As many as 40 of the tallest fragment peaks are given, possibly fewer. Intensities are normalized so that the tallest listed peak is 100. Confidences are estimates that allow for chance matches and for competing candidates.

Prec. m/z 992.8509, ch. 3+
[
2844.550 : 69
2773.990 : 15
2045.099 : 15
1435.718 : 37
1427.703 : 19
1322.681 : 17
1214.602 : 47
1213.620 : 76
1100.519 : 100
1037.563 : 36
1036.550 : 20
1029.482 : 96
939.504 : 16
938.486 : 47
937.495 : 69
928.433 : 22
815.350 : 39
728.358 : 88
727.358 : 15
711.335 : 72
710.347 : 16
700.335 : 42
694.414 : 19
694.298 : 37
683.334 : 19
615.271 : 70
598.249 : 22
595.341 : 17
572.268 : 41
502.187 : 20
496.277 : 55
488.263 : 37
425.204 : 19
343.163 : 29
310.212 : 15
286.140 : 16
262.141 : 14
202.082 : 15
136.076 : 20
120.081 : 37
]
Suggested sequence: NSDANLLPLVADVVQDVLATLDQFYDK [firm]
Modified residues: none
Precursor mass error: +6.1 ppm
Matched intensity: 70%
Cleavages seen: 17 of 26
Protein match: TELO2-interacting protein 1 homolog (TTI1, O43156)
Residues: 725-751
Precursor neutral mass: 2975.531 Da
Order not fixed by the main ion series: N1-S2, D3-N5, P8-L9, A11-V13, V14-Q15, D16-V17, D26-K27
Peak assignments:
- y2, 262.141
- y3, 425.204
- y4, 572.268
- y5, 700.335
- y6, 815.350
- y7, 928.433
- y8, 1029.482
- y9, 1100.519
- y10, 1213.620
- y12, 1427.703
- b2, 202.082
- b5, 502.187
- b6, 615.271
- b7, 728.358
- b9, 938.486
- b10, 1037.563
- b13, 1322.681
- b6-NH3, 598.249
- b7-H2O, 710.347
- b7-NH3, 711.335
- internal VAD, 286.140
- internal PLV, 310.212
- internal PLVAD, 496.277
- internal PLVADV, 595.341
- immonium F, 120.081
- immonium Y, 136.076

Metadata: The sample was taken from Homo sapiens. Conditions of this sample: material: cell line; strain: TOV112DR. The protease used was trypsin. The fragmentation method was HCD.